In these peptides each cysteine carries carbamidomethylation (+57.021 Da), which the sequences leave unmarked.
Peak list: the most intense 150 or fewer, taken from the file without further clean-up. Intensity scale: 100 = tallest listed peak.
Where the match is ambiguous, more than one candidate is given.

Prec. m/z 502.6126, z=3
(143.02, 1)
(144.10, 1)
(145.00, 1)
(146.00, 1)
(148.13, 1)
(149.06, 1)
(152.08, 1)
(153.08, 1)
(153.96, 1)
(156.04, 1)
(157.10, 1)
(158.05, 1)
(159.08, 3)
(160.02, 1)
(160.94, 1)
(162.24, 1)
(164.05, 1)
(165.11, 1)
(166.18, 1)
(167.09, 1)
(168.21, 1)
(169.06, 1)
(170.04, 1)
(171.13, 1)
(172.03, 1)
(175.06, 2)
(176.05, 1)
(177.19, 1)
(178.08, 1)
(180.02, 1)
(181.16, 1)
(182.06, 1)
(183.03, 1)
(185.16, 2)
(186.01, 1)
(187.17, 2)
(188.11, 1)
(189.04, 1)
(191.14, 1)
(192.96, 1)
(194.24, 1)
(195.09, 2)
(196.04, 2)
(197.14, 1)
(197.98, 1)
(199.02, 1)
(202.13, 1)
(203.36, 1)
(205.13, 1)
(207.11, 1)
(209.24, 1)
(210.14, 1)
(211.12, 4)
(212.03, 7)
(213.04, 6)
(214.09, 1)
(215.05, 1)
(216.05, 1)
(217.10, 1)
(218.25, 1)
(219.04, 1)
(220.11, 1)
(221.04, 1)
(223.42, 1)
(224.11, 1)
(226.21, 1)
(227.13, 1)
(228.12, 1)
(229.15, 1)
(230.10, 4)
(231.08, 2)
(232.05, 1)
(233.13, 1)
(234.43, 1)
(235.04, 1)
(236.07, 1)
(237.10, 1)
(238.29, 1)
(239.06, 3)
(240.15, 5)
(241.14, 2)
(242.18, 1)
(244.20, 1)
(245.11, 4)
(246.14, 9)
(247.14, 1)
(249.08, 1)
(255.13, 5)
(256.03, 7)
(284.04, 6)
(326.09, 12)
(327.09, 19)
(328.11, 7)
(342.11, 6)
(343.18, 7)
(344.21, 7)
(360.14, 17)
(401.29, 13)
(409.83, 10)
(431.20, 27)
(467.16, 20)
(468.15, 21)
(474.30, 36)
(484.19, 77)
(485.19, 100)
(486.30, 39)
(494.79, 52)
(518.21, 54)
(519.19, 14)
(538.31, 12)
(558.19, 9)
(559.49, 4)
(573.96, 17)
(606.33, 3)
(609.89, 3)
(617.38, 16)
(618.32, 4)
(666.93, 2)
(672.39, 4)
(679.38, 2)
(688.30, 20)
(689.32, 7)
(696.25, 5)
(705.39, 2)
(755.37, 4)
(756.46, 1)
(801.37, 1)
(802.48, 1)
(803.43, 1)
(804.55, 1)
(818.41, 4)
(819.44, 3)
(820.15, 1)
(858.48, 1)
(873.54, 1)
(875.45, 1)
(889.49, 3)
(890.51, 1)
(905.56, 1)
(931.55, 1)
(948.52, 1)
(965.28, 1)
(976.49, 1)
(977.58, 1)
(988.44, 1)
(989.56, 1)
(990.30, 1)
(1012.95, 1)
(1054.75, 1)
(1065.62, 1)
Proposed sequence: WKKN[+0.9840]FIAVSAANR - strong
PTMs: deamidation on N4
Molecular formula: C69H108N20O18
Theoretical neutral mass: 1504.8150 Da
Bonds covered: 8 of 12
Organism: Homo sapiens
Neutral mass: 1504.816 Da
Residues whose order the peaks leave open: W1-N4, A11-N12
Fragment annotation: 518.21 = y5 | 494.79 = b8²⁺ | 431.20 = y4 | 688.30 = y7 | 573.96 = b10²⁺ | 360.14 = y3 | 617.38 = y6 | 519.19 = y5 M+1 | 401.29 = y8²⁺ | 538.31 = b9²⁺ | 409.83 = b6²⁺ | 558.19 = b4 | 343.18 = y3-NH3 | 689.32 = y7 M+1 | 342.11 = y3-H2O | 618.32 = y6 M+1 | 818.41 = b6 | 889.49 = b7 | 819.44 = b6 M+1 | 705.39 = b5 | 175.06 = y1 | 890.51 = b7 M+1

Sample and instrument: Sampled organism(s): Homo sapiens. Sample details: strain: 293T; material: cell lysate; extract: streptavidin affinity purification. Cleaved with trypsin. Measured on LTQ Orbitrap Velos. Fragment m/z values are accurate only to about 0.5.